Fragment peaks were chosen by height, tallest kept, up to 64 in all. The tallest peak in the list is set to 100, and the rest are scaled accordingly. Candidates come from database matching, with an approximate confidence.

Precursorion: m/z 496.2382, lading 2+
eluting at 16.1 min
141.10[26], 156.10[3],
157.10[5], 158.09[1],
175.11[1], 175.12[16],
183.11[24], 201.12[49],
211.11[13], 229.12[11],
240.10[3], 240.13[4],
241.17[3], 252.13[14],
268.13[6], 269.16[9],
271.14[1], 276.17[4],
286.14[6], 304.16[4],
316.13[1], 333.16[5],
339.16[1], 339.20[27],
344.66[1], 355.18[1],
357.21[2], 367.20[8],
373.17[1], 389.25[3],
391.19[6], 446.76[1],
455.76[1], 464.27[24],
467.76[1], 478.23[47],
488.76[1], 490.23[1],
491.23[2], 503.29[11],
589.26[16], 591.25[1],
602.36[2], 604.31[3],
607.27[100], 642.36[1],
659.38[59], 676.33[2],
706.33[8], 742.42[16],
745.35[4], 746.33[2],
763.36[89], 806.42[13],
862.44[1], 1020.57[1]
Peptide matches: {"EVGVQ(deam)SSER": "99%"}
Molecular formula: C39H66N12O18; Monoisotopic mass: 990.4618 Da; Precursor mass error: +0.0 ppm; Species: Homo sapiens; Observed mass: 990.462 Da; Stretches of unproven order: E1-V2
What each peak is:
* 157.10 = internal VG
* 158.09 = y1-17
* 175.12 = y1
* 201.12 = a2
* 211.11 = b2-18
* 229.12 = b2
* 268.13 = b3-18
* 286.14 = b3
* 304.16 = y2
* 344.66 = y6-18^2
* 367.20 = b4-18
* 373.17 = y7-18^2
* 391.19 = y3
* 478.23 = y4
* 589.26 = y5-18
* 607.27 = y5
* 706.33 = y6
* 745.35 = y7-18
* 746.33 = y7-17
* 763.36 = y7

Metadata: The biological source of the sample is Homo sapiens. Digested with trypsin. Acquired with HCD fragmentation.